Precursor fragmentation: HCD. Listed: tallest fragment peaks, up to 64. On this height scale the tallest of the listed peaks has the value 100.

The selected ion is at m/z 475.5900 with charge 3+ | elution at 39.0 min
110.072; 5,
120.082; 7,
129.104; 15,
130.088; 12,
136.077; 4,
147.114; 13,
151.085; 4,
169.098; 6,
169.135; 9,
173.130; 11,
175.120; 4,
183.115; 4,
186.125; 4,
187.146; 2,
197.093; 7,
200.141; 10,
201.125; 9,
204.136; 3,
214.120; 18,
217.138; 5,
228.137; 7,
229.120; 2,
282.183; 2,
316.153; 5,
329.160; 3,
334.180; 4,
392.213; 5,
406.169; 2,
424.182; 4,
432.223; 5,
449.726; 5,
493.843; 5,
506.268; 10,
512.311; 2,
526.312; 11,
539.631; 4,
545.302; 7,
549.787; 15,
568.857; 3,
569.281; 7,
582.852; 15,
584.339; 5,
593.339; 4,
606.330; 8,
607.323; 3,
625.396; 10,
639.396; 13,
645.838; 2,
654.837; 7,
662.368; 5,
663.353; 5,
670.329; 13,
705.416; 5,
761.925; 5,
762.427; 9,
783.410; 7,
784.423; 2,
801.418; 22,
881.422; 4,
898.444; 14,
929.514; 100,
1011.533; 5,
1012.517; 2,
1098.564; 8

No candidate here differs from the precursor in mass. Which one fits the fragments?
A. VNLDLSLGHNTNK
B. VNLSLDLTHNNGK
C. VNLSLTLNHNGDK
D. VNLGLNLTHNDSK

Best fit: B

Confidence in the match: 0.99
Assignments:
* 214.120 = b2
* 549.787 = y10^2+
* 129.104 = y1-H2O
* 898.444 = y8
* 147.114 = y1
* 670.329 = y6
* 130.088 = y1-NH3
* 506.268 = y9^2+
* 1098.564 = y10
* 606.330 = y11^2+
* 783.410 = y7
* 569.281 = y5
* 197.093 = b2-NH3
* 654.837 = y12-NH3^2+
* 663.353 = y12^2+
* 316.153 = internal SLD
* 110.072 = immonium H
* 432.223 = y4
* 392.213 = y7^2+
* 449.726 = y8^2+
* 1011.533 = y9
* 186.125 = a2
* 881.422 = y8-NH3
* 204.136 = y2